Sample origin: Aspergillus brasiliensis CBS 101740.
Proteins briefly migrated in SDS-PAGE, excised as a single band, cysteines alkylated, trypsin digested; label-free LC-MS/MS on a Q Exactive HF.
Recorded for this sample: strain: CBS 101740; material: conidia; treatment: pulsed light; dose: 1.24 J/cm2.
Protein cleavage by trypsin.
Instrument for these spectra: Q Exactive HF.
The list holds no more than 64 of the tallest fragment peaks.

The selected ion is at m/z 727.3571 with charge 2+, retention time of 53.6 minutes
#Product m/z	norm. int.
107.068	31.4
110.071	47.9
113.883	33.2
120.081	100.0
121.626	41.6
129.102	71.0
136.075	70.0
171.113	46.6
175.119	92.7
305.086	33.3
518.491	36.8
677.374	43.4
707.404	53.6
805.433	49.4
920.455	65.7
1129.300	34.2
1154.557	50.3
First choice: IGESFDQANAFVR
Estimated confidence: high
Next best: none found
PTMs: none
Calculated mass: 1452.6997 Da
Precursor error: -0.1 ppm
Backbone bonds with an ion: 6 of 12
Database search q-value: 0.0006
From protein: Cullin family profile domain-containing protein (ASPBRDRAFT_60945, A0A1L9V060)
Species: Aspergillus brasiliensis
Order not fixed by the main ion series: I1-G2, S4-F5, A8-V12
Explained peaks: 120.081: F immonium; 171.113: b2; 175.119: y1; 677.374: y6; 805.433: y7; 920.455: y8; 1154.557: y10